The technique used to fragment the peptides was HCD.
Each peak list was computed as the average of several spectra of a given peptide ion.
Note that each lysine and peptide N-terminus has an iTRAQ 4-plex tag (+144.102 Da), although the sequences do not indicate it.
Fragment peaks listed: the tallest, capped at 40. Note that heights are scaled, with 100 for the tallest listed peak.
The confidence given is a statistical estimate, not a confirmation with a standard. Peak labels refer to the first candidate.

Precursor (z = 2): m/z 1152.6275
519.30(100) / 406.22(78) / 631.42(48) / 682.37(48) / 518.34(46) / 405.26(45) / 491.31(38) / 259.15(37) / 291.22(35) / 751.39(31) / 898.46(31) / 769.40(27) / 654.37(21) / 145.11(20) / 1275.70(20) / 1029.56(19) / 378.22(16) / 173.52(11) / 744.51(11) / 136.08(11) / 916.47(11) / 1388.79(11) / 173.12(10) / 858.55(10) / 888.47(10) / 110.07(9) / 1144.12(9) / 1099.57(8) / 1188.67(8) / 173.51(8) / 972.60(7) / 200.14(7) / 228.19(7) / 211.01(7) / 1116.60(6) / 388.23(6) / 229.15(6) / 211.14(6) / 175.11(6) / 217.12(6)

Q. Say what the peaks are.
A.
- 291.22: y1
- 405.26: y2
- 518.34: y3
- 631.42: y4
- 744.51: y5
- 858.55: y6
- 972.60: y7
- 1188.67: y9
- 1275.70: y10
- 1388.79: y11
- 259.15: b1
- 406.22: b2
- 519.30: b3
- 682.37: b4
- 769.40: b5
- 916.47: b6
- 1029.56: b7
- 1116.60: b8
- 388.23: y2-17
- 751.39: b5-18
- 898.46: b6-18
- 1099.57: b8-17
- 378.22: a2
- 491.31: a3
- 654.37: a4
- 888.47: a6
- 1144.12: parent-17^2
- 136.08: Imm-Y
- 145.11: whole tag

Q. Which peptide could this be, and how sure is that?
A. NFLYSFLSSENNILLNK - 99%

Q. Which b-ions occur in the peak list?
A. b1, b2, b3, b4, b5, b6, b7 and b8.

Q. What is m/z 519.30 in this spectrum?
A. That's b3 at m/z 519.30, in other words the first 3 residues (NFL), charge 1+.

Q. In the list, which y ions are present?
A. y1, y2, y3, y4, y5, y6, y7, y9, y10 and y11.